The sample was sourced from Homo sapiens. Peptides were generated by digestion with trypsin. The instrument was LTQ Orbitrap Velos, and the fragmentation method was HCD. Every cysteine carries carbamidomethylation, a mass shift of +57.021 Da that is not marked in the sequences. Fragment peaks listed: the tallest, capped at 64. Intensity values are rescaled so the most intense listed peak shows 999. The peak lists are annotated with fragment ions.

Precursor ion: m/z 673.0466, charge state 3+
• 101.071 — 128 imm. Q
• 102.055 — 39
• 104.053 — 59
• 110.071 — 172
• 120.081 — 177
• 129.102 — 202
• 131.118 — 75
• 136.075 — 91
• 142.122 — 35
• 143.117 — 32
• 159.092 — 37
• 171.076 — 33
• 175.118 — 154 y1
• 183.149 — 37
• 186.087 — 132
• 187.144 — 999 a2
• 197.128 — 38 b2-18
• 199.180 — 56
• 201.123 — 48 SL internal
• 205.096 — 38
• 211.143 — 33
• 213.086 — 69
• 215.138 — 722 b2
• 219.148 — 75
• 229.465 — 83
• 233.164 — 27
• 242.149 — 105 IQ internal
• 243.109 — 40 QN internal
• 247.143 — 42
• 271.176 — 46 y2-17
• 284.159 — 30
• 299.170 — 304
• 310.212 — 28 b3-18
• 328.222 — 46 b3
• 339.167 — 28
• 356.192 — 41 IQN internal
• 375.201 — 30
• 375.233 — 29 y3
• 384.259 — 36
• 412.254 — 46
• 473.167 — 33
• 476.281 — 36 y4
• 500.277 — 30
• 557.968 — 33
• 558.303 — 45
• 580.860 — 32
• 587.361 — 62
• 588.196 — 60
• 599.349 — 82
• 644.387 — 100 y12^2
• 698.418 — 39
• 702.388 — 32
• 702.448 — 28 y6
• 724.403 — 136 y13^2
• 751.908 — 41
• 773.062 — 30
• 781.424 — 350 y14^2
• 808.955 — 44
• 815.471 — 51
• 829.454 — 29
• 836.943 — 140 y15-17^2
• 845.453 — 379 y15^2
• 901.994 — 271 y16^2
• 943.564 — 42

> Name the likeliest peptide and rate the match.
1. TLIQNCGASTIRLLTSLR (99%)
Probably co-isolated: ITSAPDMEDILTESEIKLDGVRQK (4+, m/z 672.85): y5 587.36, y6 702.39, y7 815.47, y8 943.56